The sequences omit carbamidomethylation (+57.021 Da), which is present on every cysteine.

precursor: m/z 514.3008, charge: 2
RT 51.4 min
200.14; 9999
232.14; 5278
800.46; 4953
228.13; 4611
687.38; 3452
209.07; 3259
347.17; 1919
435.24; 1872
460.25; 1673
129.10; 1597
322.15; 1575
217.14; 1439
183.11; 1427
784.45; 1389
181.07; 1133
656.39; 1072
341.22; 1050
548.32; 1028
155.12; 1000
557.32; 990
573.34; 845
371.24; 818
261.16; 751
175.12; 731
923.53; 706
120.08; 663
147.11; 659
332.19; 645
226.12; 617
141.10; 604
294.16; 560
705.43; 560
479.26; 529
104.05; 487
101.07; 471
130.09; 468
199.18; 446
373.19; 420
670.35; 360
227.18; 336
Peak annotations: 175.12 is y_1 +R, 232.14 is y_2 +G, 347.17 is y_3 +N[Deamidated], 460.25 is y_4 +L, 573.34 is y_5 +I, 687.38 is y_6 +N, 800.46 is y_7 +I, 228.13 is b_2 +NI, 341.22 is b_3 +I, 670.35 is y_6-NH3, 200.14 is a_2, 199.18 is internal II-CO, 227.18 is internal II
Sequence: NIINILN[Deamidated]GR
Estimated confidence: confident
PTMs: deamidation on N7 | Calculated mass: 1026.5822 Da | Error: +4.7 ppm | Backbone bonds with an ion: 7 of 8 | Precursor neutral mass: 1026.587 Da

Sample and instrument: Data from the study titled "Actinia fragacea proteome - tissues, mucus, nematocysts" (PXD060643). In terms of species, the sample is from Actinia fragacea. Conditions of this sample: extract: SDT buffer protein extract, trypsin digest. The proteins had been digested by trypsin. Data were collected with HCD fragmentation on Q Exactive HF.